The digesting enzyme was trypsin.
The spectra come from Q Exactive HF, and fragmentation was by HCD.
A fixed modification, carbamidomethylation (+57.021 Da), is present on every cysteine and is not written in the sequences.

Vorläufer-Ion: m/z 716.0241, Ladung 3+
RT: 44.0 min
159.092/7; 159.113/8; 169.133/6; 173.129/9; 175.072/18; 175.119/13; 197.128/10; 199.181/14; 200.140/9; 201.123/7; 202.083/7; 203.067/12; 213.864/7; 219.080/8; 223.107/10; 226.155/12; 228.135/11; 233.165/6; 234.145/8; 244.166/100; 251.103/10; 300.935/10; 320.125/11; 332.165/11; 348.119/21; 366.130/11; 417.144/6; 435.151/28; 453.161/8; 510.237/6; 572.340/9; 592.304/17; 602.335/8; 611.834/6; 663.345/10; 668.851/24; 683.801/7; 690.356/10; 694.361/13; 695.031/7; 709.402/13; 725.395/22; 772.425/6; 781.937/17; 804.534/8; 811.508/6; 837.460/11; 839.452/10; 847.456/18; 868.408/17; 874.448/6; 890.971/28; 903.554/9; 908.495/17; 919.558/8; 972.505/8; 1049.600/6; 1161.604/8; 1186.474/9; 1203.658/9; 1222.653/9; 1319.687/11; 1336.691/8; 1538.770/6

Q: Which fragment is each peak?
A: 169.133 (int. VP-CO); 173.129 (int. TV-CO); 175.072 (a(2)); 197.128 (int. VP); 200.140 (int. LN-CO); 201.123 (int. TV); 202.083 (int. NS); 203.067 (b(2)); 219.080 (int. SM); 223.107 (int. SY-CO); 226.155 (y(2)-H2O); 228.135 (int. LN); 244.166 (y(2)); 251.103 (int. SY); 332.165 (int. SML); 348.119 (b(3)-H2O); 366.130 (b(3)); 435.151 (b(4)-H2O); 453.161 (b(4)); 572.340 (y(5)); 611.834 (y(11)²⁺); 668.851 (y(12)²⁺); 709.402 (y(6)); 725.395 (y(13)²⁺); 781.937 (y(14)²⁺); 837.460 (y(7)); 847.456 (y(15)²⁺); 890.971 (y(16)²⁺); 908.495 (y(8)); 972.505 (y(17)²⁺); 1222.653 (y(11)); 1336.691 (y(12))

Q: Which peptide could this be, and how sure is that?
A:
1) DSYSMLLNSNLAQHQTVPK - 99%

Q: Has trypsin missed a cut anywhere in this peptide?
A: No site was missed.

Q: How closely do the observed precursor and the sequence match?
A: m/z calculated: 716.0248. Resulting error: -0.9 ppm.

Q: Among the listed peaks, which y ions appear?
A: y2, y5, y6, y7, y8, y11, y12, y13, y14, y15, y16 and y17.

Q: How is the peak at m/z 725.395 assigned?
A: The ion at m/z 725.395 is y(13)²⁺, corresponding to the last 13 residues (LNSNLAQHQTVPK), charge 2+.